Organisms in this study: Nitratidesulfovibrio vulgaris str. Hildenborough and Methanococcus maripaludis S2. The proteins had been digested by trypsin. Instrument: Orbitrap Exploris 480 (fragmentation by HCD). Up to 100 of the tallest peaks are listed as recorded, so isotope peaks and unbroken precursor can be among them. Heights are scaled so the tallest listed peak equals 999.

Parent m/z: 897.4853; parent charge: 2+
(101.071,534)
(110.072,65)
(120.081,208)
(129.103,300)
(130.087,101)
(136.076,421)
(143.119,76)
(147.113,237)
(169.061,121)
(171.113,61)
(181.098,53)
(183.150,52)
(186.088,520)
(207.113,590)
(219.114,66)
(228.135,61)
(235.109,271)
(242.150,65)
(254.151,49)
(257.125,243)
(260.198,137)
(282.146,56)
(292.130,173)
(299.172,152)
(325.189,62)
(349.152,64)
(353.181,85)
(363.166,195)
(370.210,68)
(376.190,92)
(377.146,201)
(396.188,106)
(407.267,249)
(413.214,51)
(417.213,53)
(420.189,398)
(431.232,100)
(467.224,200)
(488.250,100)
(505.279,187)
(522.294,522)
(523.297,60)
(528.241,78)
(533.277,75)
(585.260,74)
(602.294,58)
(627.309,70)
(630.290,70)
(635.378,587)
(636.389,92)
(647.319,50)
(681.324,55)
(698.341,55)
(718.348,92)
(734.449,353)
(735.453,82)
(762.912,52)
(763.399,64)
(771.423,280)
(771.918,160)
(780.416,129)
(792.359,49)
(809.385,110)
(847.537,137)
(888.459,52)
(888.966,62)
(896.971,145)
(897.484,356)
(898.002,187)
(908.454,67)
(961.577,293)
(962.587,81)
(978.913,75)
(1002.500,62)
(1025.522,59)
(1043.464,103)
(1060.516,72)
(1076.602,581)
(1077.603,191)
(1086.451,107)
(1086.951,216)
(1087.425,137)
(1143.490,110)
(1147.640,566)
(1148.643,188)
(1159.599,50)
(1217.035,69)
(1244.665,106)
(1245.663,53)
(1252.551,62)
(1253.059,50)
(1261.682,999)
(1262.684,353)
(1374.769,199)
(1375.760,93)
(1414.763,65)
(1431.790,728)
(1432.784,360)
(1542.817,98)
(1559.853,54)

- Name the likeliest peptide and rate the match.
  AYQGLNADNLVIDFIK
Est. probability: 0.99

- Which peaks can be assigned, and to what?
  101.071 = Imm-Q | 120.081 = Imm-F | 129.103 = y1-H2O | 130.087 = y1-NH3 | 136.076 = Imm-Y | 143.119 = internal GL-CO | 147.113 = y1 | 171.113 = internal GL | 186.088 = internal QG | 207.113 = a2 | 228.135 = internal LN | 235.109 = b2 | 260.198 = y2 | 292.130 = internal YQ | 299.172 = internal QGL | 349.152 = internal YQG | 363.166 = b3 | 376.190 = internal IDF | 407.267 = y3 | 413.214 = internal QGLN | 420.189 = b4 | 505.279 = a5 | 522.294 = y4 | 523.297 = y4 M+1 | 533.277 = b5 | 630.290 = b6-NH3 | 635.378 = y5 | 647.319 = b6 | 718.348 = b7 | 734.449 = y6 | 735.453 = y6 M+1 | 771.423 = y14-H2O^2+ | 771.918 = y14-H2O^2+ M+1 | 847.537 = y7 | 888.966 = precursor-NH3^2+ | 897.484 = precursor^2+ | 961.577 = y8 | 962.587 = y8 M+1 | 1060.516 = b10 | 1076.602 = y9 | 1077.603 = y9 M+1 | 1147.640 = y10 | 1148.643 = y10 M+1 | 1244.665 = y11-NH3 | 1245.663 = y11-NH3 M+1 | 1261.682 = y11 | 1262.684 = y11 M+1 | 1374.769 = y12 | 1414.763 = y13-NH3 | 1431.790 = y13 | 1432.784 = y13 M+1 | 1542.817 = y14-NH3 | 1559.853 = y14

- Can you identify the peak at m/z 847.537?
  You are looking at y7 at m/z 847.537, which corresponds to the last 7 residues (LVIDFIK), charge 1+.

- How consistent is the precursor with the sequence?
  Calculation gives m/z 897.4753, hence an error of +11.2 ppm.

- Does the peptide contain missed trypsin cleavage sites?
  Missed sites: 0.

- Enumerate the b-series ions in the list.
  b2, b3, b4, b5, b6, b7 and b10.